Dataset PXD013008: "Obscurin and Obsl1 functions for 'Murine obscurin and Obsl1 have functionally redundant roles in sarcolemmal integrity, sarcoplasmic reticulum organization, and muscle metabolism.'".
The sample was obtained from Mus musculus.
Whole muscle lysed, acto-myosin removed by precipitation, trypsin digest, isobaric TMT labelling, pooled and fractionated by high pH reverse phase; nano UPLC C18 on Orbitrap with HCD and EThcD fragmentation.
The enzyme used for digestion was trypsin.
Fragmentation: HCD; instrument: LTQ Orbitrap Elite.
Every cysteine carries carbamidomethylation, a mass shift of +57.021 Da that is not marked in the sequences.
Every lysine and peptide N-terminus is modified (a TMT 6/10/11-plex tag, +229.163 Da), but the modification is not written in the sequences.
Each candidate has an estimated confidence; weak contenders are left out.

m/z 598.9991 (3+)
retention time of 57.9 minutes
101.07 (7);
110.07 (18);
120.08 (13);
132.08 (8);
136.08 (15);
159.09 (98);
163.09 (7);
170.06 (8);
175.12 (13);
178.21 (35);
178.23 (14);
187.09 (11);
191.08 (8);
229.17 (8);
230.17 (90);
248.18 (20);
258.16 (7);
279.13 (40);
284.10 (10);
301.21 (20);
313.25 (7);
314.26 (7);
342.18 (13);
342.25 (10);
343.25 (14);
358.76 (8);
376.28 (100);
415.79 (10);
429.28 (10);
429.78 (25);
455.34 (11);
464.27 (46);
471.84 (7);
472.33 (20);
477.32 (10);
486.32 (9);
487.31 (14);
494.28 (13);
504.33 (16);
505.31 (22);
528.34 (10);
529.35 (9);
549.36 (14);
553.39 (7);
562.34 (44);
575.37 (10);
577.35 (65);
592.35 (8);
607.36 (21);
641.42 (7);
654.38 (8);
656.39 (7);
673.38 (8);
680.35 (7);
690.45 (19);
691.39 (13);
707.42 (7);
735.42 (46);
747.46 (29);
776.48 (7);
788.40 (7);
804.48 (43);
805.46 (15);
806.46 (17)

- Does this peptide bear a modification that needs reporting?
  No, none to report.

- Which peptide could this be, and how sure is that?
    AYLLGGWNEGEK: 0.99

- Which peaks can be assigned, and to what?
  y1+ at 376.28, imm W at 159.09, cleaved tag at 230.17, b3+ at 577.35, b2+ at 464.27, y3+ at 562.34, b6+ at 804.48, b5+ at 747.46, y2+ at 505.31, b1+ at 301.21, b4+ at 690.45, imm Y at 136.08, y2-H2O+ at 487.31, a3+ at 549.36, y4+ at 691.39, y4-H2O+ at 673.38, y5-NH3+ at 788.40

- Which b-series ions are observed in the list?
  b1, b2, b3, b4, b5 and b6.

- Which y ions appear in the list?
  y1, y2, y3 and y4.